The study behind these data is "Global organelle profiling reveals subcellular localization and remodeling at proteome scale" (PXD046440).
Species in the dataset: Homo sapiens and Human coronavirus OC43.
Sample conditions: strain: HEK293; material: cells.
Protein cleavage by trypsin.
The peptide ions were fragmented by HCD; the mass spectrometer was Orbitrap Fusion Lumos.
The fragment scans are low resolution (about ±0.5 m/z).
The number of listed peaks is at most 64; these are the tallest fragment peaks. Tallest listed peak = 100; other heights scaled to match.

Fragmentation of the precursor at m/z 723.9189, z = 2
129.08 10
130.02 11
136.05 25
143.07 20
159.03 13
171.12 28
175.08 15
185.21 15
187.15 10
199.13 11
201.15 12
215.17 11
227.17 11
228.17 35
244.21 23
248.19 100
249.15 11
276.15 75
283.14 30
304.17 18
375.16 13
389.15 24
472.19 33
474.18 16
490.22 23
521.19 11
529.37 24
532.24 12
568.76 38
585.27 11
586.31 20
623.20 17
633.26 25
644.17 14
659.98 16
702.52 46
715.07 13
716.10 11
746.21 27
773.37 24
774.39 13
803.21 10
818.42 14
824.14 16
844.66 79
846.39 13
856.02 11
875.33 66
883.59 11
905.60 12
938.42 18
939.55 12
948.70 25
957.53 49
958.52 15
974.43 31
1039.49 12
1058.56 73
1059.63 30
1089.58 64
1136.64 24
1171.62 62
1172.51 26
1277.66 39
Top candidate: [Carbamidomethyl]-AFLTLAEDILRK (favoured, 80%)
Assigned peaks:
* 529.37 = y4
* 773.37 = y6
* 844.66 = y7
* 957.53 = y8
* 1058.56 = y9
* 1171.62 = y10
* 659.98 = y11²⁺
* 276.15 = b2
* 389.15 = b3
* 490.22 = b4
* 130.02 = y1-NH3
* 472.19 = b4-H2O
* 585.27 = b5-H2O
* 248.19 = a2
* 129.08 = b1 or y1-H2O
* 586.31 = y10²⁺ or b5-NH3
* 715.07 = parent-H2O²⁺
* 774.39 = y6 M+1
* 958.52 = y8 M+1
* 1059.63 = y9 M+1
* 1172.51 = y10 M+1